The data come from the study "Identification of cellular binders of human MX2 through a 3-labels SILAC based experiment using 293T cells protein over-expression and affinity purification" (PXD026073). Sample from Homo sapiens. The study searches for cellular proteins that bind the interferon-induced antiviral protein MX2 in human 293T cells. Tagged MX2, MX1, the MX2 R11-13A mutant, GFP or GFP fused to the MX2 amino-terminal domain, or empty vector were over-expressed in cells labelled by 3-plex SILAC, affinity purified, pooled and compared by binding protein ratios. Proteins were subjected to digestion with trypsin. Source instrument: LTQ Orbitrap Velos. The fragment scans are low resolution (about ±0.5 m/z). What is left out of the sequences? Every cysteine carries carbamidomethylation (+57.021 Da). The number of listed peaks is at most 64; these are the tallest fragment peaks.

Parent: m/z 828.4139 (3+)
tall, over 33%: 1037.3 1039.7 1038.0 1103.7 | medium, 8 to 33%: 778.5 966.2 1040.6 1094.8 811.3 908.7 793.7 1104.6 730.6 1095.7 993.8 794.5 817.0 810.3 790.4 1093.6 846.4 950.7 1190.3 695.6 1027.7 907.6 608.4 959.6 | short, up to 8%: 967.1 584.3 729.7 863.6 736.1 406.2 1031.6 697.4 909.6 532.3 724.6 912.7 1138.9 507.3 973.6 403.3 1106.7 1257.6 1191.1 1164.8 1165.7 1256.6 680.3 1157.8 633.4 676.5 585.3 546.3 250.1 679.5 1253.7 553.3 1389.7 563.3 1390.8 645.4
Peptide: NYQFDFLR(+10.01)PQHSLFNYFTK(+8.01)
Match confidence: firm
Mods: a heavy SILAC label on R8 and a heavy SILAC label on K19
Explained intensity: 38%
Cleavages seen: 11 of 18
From protein: Splicing factor 3A subunit 1 (SF3A1, Q15459)
Position in protein: 192-210
Species: Homo sapiens
Measured neutral mass: 2482.220 Da
Order not fixed by the main ion series: F6-L7, P9-H11, S12-F14, F17-K19
Explained peaks:
ion	m/z
y3	403.3
y5	680.3
y8	1027.7
y11	1389.7
y11++	695.6
y12++	778.5
y14++	908.7
y15++	966.2
y16++	1039.7
y17++	1103.7
y18+++	790.4
b3	406.2
b4	553.3
b15++	959.6
y6-NH3	810.3
b15-H2O++	950.7
a2	250.1
y17-H2O++ or b8	1094.8
y11 13C	1390.8